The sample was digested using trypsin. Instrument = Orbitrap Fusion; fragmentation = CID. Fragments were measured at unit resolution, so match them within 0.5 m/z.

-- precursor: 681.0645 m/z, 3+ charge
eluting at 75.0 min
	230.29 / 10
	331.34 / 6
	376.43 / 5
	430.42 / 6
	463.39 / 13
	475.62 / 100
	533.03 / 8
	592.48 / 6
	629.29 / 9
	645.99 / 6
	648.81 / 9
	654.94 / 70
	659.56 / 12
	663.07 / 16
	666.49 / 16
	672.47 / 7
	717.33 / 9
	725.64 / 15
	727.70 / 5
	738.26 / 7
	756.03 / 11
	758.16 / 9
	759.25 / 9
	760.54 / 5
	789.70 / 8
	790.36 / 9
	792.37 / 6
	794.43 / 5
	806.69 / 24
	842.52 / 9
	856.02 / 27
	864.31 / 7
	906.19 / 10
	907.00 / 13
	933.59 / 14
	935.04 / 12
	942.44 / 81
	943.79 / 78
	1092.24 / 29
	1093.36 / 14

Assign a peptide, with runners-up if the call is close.
1. (tmt)-TVTGEFIDK(tmt)ESK(tmt) [99%]

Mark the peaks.
y1 = 376.43 | y2 = 463.39 | y3 = 592.48 | y4++ = 475.62 | y5++ = 533.03 | y7++ = 663.07 | y8++ = 727.70 | y9++ = 756.03 | y10++ = 806.69 | y11++ = 856.02 | b1 = 331.34 | b2 = 430.42 | b5 = 717.33 | b6 = 864.31 | b9++ = 725.64 | b10++ = 790.36

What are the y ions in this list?
y1, y2, y3, y4, y5, y7, y8, y9, y10 and y11.